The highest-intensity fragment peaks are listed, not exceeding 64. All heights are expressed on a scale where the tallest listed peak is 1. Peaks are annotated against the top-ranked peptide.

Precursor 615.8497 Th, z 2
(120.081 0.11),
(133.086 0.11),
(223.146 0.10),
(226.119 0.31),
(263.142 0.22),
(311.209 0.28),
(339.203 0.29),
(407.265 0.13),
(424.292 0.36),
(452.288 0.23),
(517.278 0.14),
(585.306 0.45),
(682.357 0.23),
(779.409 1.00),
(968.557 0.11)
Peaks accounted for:
  263.14 y2
  585.31 y5
  682.36 y6
  779.41 y7
  226.12 b3
  339.20 b4
  452.29 b5
  968.56 b10
  311.21 a4
  424.29 a5
  517.28 internal-PPPPQ
Sequence: GPALLPPPPQML (99%)
Monoisotopic mass: 1229.6842 Da; Explained intensity: 89%; Backbone bonds with an ion: 6 of 11; From protein: Proline-rich protein PRCC (PRCC, Q92733); Location: 47-58; Measured neutral mass: 1229.685 Da

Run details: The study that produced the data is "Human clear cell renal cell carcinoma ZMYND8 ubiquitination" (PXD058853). The analysed material came from Homo sapiens. The study asks how the ubiquitin ligase adaptor SPOP modifies ZMYND8 in clear cell renal cell carcinoma and drives mTOR inhibitor resistance. For this dataset, tagged ZMYND8 was co-expressed with ubiquitin and SPOP in 293T cells and immunopurified (anti-HA or anti-Flag) to map ubiquitination sites. Experimental condition: strain: HEK293T; material: cell lysate immunoprecipitate; genotype: overexpression of tagged ZMYND8, ubiquitin and SPOP. Proteins were digested with trypsin. Mass spectrometer: LTQ Orbitrap Elite. Fragment m/z values are singly charged equivalents where a charge could be assigned, and as recorded otherwise.